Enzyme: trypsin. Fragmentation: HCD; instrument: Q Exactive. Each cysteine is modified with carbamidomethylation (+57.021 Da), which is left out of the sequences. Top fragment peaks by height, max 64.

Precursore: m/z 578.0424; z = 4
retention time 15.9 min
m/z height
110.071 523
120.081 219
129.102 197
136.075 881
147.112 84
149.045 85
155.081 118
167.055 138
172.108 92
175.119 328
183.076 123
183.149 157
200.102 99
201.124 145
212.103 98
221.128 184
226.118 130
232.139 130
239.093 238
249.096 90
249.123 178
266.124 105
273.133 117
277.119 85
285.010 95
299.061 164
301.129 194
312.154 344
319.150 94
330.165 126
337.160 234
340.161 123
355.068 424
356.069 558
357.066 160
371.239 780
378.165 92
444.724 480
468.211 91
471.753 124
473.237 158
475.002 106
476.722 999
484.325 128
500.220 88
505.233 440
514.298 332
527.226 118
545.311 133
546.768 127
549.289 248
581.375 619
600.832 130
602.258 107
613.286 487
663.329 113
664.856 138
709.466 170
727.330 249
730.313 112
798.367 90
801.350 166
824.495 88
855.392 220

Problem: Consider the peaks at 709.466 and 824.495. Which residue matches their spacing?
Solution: The gap is 115.029, which matches aspartate (D), residue mass 115.027.

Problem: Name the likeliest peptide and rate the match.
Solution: AQHYTEAYQQHQDKPLPVR
Probability: 0.99

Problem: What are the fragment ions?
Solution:
136.075 → immonium Y
371.239 → y3
581.375 → y5
110.071 → immonium H
175.119 → y1
337.160 → b3
709.466 → y6
801.350 → b7
664.856 → y11-17^2+
545.311 → y9^2+
484.325 → y4
183.076 → b2-17
730.313 → b6
602.258 → b10-17^2+
200.102 → b2
319.150 → b3-18
172.108 → a2
500.220 → b4
824.495 → y7

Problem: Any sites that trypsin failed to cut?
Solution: None present.

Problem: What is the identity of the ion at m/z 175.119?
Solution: The peak at m/z 175.119 belongs to y1, i.e. the last residue (R), charge 1+.

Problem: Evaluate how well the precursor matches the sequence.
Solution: The m/z calculates to 578.0410, so the error is +2.4 ppm.

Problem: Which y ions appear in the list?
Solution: y1, y3, y4, y5, y6, y7 and y9.